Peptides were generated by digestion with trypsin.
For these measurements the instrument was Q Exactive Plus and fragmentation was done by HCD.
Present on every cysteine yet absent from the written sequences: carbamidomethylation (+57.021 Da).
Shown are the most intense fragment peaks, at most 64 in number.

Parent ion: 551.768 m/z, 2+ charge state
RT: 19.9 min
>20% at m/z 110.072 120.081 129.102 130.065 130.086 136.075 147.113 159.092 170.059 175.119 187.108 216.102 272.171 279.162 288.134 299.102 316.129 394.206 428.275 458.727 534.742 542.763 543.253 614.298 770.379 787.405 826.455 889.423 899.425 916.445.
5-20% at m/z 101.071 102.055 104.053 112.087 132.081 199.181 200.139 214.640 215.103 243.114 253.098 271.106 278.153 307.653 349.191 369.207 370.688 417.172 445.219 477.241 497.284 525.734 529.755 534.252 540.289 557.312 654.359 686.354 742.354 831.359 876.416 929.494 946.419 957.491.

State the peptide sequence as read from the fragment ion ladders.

A neutral mass of 1101.521 Da follows from the precursor at m/z 551.768 with charge 2+.

The y-ion series, read from the C-terminus, with a start of 19.018 (water plus a proton):
y1 175.119: +156.101 = R
y2 272.171: +97.052 = P
y3 428.275: +156.104 = R
y4 557.312: +129.037 = E
y5 686.354: +129.042 = E
y6 787.405: +101.051 = T
y7 916.445: +129.040 = E
From the last y ion to the whole peptide (MH+): 186.08 = W

b ions in order from the N-terminus, measured from a proton (1.007):
b2 316.129: +315.122 = tentatively E + W, order unknown
b3 417.172: +101.043 = T
b? 831.359: +414.187 = a gap, not read here
Last b ion to MH+ minus water: 253.16 = tentatively P + R, order unknown

matched_peptide = WETEERPR; calculated_mass = 1101.520 Da.

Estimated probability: 99%
Matched peaks:
102.055	immonium E
112.087	immonium R-NH3
159.092	immonium W
175.119	y1
272.171	y2
279.162	y4++
288.134	a2
316.129	b2
394.206	y6++
417.172	b3
428.275	y3
458.727	y7++
540.289	y4-NH3
542.763	precursor-H2O++
543.253	precursor-NH3++
557.312	y4
686.354	y5
770.379	y6-NH3
787.405	y6
831.359	b6
899.425	y7-NH3
916.445	y7